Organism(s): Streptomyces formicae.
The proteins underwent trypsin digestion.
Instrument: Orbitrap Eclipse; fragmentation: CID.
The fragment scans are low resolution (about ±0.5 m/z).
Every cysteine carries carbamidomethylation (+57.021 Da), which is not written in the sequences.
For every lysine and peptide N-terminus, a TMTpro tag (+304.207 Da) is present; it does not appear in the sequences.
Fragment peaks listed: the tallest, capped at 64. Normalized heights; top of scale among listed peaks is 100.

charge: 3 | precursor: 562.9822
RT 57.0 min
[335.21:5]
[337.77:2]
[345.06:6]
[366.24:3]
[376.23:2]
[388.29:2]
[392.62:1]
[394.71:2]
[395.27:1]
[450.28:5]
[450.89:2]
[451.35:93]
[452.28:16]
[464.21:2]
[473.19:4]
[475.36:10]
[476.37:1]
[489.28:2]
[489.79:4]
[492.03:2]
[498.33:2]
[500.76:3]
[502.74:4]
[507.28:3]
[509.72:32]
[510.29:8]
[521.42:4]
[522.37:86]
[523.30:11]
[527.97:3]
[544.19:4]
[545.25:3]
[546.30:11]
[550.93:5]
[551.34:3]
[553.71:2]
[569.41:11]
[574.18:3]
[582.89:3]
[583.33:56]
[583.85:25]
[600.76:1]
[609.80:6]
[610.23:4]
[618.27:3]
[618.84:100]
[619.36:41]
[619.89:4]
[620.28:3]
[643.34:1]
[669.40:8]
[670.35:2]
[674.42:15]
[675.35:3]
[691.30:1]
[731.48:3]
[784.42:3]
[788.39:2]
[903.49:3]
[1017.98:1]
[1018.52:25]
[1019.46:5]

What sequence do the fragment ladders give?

Precursor neutral mass is 1685.925 Da (m/z 562.9822, charge state 3+).

Series: y; read from: C-terminus; start: water plus a proton (19.018):
y1 451.35: +432.33 = K(+304.21)
y2 522.37: +71.02 = A
y3 669.40: +147.03 = F
y4 784.42: +115.02 = D
Beyond the last y ion, up to the whole peptide (MH+): 902.51 = a gap, left open

b ions, from the N-terminus, starting at a proton (1.007):
b1 376.23: +375.22 = A with the terminal +304.21
b2 475.36: +99.13 = V
b3 546.30: +70.94 = A
b4 674.42: +128.12 = Q
b5 731.48: +57.06 = G
b7 903.49: +172.01 = a gap that could be A + T, or D + G
b8 1018.52: +115.03 = D
The last b ion falls 650.40 short of MH+ minus water, which corresponds to a gap, left open

These steps get as far as AVAQG<172.01>DFAK, leaving the gaps open.

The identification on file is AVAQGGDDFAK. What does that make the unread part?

172.01 Da is GD, whose residues add up to 172.048.
Calculated mass 1685.923 Da; observed 1685.925 Da.

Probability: 99%
Fragment matches: 451.35 is y1; 522.37 is y2; 669.40 is y3; 335.21 is y3++; 784.42 is y4; 450.28 is y5++; 507.28 is y7++; 376.23 is b1; 475.36 is b2; 546.30 is b3; 674.42 is b4; 731.48 is b5; 366.24 is b5++; 394.71 is b6++; 903.49 is b7; 1018.52 is b8; 509.72 is b8++; 583.33 is b9++; 618.84 is b10++; 500.76 is b8-H2O++; 476.37 is b2 M+1; 523.30 is y2 M+1; 670.35 is y3 M+1; 675.35 is b4 M+1; 1019.46 is b8 M+1